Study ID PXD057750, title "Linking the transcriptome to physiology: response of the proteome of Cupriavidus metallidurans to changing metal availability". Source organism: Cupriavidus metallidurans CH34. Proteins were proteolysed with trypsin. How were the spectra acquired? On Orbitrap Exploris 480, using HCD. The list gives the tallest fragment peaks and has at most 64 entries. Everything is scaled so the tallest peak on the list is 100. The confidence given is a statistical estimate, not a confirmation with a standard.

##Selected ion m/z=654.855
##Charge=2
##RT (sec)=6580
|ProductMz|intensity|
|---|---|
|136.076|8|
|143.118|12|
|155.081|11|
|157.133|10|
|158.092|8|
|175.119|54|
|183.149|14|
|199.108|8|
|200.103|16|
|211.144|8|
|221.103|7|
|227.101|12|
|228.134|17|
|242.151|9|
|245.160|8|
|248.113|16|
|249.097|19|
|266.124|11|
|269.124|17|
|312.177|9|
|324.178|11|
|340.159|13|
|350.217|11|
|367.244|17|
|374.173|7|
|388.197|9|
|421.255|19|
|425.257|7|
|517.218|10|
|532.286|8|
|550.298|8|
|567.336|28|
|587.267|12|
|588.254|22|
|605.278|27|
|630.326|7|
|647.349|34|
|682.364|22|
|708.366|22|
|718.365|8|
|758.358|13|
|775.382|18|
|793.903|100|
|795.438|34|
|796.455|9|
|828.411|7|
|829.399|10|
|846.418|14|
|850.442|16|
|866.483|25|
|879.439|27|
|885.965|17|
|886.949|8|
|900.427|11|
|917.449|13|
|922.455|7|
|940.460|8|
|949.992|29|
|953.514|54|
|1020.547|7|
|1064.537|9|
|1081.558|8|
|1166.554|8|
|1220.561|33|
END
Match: GGLQSALDAAIHR [confident, 99%]
Modifications: none
Elemental formula: C55H93N19O18
Calculated mass: 1307.6946 Da
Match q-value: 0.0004
Specificity: one end was not made by the enzyme
Residues the ladder does not order: G1-L3
Ions assigned: 175.119 is y1+, 312.177 is y2+, 425.257 is y3+, 567.336 is y5+, 682.364 is y6+, 795.438 is y7+, 866.483 is y8+, 953.514 is y9+, 228.134 is b3+, 158.092 is y1-NH3+, 1064.537 is y10-NH3+, 532.286 is y10-H2O++